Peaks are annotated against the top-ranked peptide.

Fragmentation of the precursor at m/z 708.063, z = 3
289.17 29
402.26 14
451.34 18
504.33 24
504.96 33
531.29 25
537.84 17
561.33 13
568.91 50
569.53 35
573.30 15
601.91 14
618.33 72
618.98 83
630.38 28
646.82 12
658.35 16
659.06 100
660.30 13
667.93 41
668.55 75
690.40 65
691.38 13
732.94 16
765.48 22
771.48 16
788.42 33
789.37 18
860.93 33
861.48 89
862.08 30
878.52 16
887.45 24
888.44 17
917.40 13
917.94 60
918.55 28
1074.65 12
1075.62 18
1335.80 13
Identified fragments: y2 +NR at 289.17, y3 +L at 402.26, y4 +E at 531.29, y6 +EQ at 788.42, y7 +V at 887.45, b4 at 765.48, b5 +L at 878.52, b6(2+) +E at 504.33, b7(2+) +E at 568.91, b8(2+) +V at 618.33, b9(2+) +V at 667.93, b12(2+) +EQE at 860.93, b13(2+) +L at 917.94, b9-H2O(2+) at 659.06, y6 isotope at 789.37, y7 isotope at 888.44
Top candidate: (tmtpro)-LLYALEEVVEQELNR
How sure: 0.99
Alternatives: -
PTMs: a TMTpro tag on the N-terminus
Calculated monoisotopic mass: 2121.1642 Da
Bonds covered: 9 of 14
Protein: Putative acyl-[acyl-carrier-protein] desaturase DesA1 (KY5_7076c, A0A291QKU2)
Location: 20-34
Observed mass: 2121.167 Da
Order not fixed by the main ion series: L1-A4, E10-Q11, N14-R15

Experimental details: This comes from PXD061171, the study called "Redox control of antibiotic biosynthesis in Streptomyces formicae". Organism of origin: Streptomyces formicae. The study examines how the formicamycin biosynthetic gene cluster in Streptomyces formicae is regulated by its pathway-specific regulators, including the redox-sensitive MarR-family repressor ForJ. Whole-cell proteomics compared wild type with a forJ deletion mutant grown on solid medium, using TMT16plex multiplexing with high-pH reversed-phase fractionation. Conditions of this sample: material: whole-cell biomass; medium: SFM agar; time: 5 days growth. Protease for the digest: trypsin. The instrument in this experiment was Orbitrap Eclipse; ions were fragmented by CID. Fragment tolerance: 0.5 m/z.